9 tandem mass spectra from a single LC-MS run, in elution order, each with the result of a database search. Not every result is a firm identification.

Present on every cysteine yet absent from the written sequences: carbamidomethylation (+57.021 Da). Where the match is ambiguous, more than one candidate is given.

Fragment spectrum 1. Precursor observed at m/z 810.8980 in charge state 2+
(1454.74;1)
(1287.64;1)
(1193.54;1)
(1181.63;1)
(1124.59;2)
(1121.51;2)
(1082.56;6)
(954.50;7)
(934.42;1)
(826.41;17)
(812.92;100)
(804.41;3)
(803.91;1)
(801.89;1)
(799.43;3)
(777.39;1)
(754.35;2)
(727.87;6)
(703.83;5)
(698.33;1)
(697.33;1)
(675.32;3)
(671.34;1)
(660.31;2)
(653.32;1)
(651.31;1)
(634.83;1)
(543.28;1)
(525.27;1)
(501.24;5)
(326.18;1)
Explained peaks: 675.32 = y5 | 754.35 = y13^2 | 934.42 = y7 | 801.89 = prec-H2O^2 | 697.33 = y12^2 | 1193.54 = y10
Peptide candidates: {"INVTSTACVHEFSR": "high, 90%"}
Monoisotopic mass: 1619.7726 Da
Explained intensity: 5%

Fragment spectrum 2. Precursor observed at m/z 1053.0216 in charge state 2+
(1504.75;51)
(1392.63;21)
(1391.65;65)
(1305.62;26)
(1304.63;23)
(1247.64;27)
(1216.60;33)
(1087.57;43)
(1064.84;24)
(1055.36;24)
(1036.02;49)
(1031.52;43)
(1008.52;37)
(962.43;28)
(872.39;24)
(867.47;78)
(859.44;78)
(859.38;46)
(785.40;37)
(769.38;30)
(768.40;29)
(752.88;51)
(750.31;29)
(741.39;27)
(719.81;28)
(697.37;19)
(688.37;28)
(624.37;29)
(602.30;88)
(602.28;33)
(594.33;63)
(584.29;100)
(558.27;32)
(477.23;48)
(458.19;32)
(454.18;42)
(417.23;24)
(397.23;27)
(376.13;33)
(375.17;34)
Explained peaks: 584.29 = b6-H2O | 602.30 = b6 | 859.44 = y16^2 | 867.47 = y8 | 594.33 = y5 | 1087.57 = y10 | 375.17 = internal CIT | 1216.60 = y11 | 768.40 = y7 | 697.37 = b7-H2O
Peptide candidates: {"GGCITLISSEGYVSSKYAGR": "high, 90%"}
Monoisotopic mass: 2104.0259 Da
Explained intensity: 36%

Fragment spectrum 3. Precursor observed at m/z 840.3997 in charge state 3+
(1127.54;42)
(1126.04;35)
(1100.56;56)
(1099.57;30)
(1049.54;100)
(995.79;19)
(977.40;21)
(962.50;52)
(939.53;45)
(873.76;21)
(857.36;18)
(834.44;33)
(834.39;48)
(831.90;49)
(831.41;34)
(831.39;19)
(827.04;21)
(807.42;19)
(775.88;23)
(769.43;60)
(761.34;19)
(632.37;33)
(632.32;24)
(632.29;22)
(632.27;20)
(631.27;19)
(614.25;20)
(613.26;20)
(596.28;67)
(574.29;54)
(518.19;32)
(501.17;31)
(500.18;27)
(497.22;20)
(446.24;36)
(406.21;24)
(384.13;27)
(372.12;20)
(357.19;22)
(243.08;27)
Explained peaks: 596.28 = b5 | 769.43 = y7 | 834.39 = prec-H2O^3 | 939.53 = y9 | 1126.04 = y20^2 | 632.37 = y6 | 1099.57 = y10 | 406.21 = y4 | 497.22 = b4 | 857.36 = b7
Peptide candidates: {"HMDIVTCLATDYCGIHLISGSR": "high, 90%"}
Monoisotopic mass: 2518.1767 Da
Explained intensity: 29%

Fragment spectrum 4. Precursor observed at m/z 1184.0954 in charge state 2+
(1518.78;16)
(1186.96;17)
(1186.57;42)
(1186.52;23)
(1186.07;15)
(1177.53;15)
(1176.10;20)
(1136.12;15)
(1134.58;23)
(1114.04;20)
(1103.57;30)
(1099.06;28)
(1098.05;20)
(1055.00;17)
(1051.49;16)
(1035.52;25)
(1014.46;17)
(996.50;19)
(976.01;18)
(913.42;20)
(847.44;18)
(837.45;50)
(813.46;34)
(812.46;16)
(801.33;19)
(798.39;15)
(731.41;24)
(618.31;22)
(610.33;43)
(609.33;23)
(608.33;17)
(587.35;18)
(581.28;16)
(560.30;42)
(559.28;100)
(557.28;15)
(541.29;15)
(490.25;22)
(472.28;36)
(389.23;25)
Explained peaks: 837.45 = y7 | 472.28 = y4 | 731.41 = b7 | 609.33 = y5 | 618.31 = b6
Peptide candidates: {"AAFQSLLDAQADEAVLDHPDLK": "low, 60%"}

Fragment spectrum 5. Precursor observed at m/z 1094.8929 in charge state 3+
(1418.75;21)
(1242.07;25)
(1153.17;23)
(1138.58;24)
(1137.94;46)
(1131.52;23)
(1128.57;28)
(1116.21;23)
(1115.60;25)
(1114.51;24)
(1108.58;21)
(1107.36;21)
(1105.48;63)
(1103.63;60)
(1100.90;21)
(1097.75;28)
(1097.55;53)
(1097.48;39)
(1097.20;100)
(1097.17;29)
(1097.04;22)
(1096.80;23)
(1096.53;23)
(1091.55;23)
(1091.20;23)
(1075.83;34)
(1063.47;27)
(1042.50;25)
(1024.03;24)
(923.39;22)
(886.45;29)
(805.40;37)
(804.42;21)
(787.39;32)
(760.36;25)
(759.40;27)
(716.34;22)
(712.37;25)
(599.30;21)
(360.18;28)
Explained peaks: 787.39 = b8 | 886.45 = b9 | 360.18 = y3-NH3 | 759.40 = a8 | 1138.58 = y10 | 716.34 = b7
Peptide candidates: {"STAQISQAVTTTQPSLTQTTVMETVTTVTTR": "low, 55%"}

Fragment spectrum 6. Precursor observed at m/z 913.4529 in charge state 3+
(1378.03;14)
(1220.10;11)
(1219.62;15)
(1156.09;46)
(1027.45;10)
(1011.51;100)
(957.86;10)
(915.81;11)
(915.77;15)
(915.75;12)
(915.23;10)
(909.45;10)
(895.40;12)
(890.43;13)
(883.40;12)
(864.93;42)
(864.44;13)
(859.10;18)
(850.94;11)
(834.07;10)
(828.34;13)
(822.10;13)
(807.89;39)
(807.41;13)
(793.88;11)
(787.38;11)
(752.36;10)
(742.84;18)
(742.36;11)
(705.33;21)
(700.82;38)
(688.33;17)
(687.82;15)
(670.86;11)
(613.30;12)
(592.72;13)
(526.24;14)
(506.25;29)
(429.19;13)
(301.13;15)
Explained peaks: 1011.51 = y8 | 807.89 = b13^2 | 700.82 = b11^2 | 506.25 = y8^2 | 705.33 = b5 | 859.10 = y21^3 | 742.84 = b12-NH3^2 | 301.13 = b2 | 1219.62 = y20^2 | 526.24 = y4 | 429.19 = b3 | 864.44 = b14^2 | 787.38 = b6-NH3
Peptide candidates: {"YHQYIVECHGITLLPQFLGMYR": "high, 90%"}
Monoisotopic mass: 2737.3509 Da
Explained intensity: 47%

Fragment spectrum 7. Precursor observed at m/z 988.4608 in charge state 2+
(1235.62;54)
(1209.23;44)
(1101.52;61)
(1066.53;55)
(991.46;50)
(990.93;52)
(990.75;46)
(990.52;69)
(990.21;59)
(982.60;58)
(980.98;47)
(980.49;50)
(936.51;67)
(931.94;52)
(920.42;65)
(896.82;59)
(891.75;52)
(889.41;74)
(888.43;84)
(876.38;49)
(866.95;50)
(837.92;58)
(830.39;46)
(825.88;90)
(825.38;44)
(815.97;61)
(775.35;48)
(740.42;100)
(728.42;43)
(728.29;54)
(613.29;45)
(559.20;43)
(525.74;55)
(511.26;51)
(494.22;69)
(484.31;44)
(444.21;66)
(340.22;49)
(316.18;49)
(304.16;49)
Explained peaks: 889.41 = b9
Peptide candidates: {"STNATNSNVKDVGAEEPSR": "low, 60%", "EPSSGDVVSM[Oxidation]HRSSKGSGR": "very low, 10%"}
More than one peptide fits the precursor and some of the fragments.

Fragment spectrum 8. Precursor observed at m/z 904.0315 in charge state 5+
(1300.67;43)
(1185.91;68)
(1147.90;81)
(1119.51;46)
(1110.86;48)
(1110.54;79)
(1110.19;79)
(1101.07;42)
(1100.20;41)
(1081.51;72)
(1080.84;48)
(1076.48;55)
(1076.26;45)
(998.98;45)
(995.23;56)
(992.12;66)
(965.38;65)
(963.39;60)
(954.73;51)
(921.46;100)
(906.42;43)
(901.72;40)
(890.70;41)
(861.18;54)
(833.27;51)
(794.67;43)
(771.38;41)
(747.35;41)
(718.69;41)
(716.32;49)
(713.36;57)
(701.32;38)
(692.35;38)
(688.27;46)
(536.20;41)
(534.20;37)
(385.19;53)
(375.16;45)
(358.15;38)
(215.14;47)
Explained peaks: 963.39 = b8 | 1076.48 = b9 | 1080.84 = y28^3 | 215.14 = b2 | 688.27 = b6-H2O | 718.69 = y18^3 | 692.35 = y12^2
Peptide candidates: {"TICMEAEQILSDGTSVLHYDVHNLYGWSQMKPTHDALQK": "low, 60%"}

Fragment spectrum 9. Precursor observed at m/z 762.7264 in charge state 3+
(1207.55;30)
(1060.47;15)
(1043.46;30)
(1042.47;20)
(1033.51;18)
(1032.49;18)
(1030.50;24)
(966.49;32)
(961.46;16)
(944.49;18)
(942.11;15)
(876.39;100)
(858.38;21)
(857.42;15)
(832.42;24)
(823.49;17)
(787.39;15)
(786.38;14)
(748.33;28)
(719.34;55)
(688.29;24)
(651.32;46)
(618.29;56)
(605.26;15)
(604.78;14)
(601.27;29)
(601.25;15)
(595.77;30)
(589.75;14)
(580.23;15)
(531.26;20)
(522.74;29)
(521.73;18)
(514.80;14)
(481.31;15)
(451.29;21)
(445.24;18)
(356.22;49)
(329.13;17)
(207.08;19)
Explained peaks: 618.29 = y5 | 719.34 = y6 | 356.22 = b3 | 601.27 = y5-NH3 | 832.42 = y7 | 451.29 = b4-H2O | 531.26 = y4 | 1032.49 = y9 | 823.49 = b8 | 961.46 = y8
Peptide candidates: {"ELLLGPSIACTVAELTSQNNR": "high, 90%"}
Monoisotopic mass: 2285.1685 Da
Explained intensity: 30%

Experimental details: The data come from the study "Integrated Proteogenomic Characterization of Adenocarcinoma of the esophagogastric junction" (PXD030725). This one is from Homo sapiens. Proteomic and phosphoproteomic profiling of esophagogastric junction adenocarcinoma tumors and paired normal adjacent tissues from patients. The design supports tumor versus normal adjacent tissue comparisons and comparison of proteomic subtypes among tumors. Experimental condition: material: esophagogastric junction tissue. Proteolysis was carried out with trypsin. Spectrometer: autoflex.